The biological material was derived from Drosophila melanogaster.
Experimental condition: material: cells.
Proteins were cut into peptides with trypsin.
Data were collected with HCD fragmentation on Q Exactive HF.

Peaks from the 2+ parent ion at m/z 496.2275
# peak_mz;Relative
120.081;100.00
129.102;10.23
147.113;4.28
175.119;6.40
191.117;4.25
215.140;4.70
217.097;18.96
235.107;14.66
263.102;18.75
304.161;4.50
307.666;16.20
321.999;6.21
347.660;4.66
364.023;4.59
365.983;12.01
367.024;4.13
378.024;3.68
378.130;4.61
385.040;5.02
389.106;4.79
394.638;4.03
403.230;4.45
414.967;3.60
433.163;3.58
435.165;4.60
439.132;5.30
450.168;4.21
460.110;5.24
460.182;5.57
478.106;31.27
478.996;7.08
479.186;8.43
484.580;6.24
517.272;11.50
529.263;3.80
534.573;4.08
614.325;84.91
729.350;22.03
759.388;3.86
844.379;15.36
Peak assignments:
y1 175.119
y2 304.161
y3 403.230
y4 517.272
y5 614.325
y5++ 307.666
y6 729.350
y7 844.379
b2 263.102
b3 378.130
a2 235.107
immonium F 120.081
Match: FDDPNVER, probability 0.99
Elemental formula: C42H62N12O16 | Explained intensity: 62% | Backbone bonds with an ion: 7 of 7 | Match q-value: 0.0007 | Order not shown by the fragments: none